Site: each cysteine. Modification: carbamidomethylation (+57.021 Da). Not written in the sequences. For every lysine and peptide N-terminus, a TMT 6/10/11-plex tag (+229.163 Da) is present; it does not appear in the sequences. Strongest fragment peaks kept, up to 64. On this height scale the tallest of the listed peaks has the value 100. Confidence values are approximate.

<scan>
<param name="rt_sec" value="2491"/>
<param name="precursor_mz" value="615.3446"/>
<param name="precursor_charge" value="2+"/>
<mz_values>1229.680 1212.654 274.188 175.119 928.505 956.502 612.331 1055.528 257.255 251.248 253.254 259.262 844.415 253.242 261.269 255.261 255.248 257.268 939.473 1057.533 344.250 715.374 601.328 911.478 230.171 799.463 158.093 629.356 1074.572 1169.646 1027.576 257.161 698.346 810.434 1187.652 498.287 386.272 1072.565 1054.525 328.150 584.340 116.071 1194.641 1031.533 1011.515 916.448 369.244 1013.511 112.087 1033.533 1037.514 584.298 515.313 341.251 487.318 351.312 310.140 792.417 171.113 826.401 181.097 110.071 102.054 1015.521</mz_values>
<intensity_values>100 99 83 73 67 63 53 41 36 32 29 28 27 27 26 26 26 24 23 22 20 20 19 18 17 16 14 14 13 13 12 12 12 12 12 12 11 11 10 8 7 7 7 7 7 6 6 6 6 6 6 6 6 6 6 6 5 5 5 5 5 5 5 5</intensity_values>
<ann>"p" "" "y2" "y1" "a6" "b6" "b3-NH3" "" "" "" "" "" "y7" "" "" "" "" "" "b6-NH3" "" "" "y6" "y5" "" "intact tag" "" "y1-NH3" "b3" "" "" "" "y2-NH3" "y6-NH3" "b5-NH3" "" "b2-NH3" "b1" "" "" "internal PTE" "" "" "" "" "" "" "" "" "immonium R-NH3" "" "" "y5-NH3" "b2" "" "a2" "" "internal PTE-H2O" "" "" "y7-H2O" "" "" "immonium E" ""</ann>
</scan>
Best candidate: RENPTEVR [99%]
Modified residues: only the fixed ones | Formula: C48[13C]4H89N16[15N]O17 | Monoisotopic mass: 1228.6727 Da | Precursor mass error: +1.6 ppm | Intensity explained: 51% | Measured neutral mass: 1228.675 Da | Order taken from the database: P4-E6

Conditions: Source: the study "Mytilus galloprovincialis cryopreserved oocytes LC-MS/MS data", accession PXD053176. The sample material stems from Mytilus galloprovincialis. The sample: material: oocytes; multiplexed conditions: seawater control, DMSO 1.5 M, ethylene glycol 1.5 M, each cryoprotectant with flash freezing or monitored slow freezing; fraction: 1. The digestion used trypsin. What were the spectra measured on? LTQ Orbitrap Elite.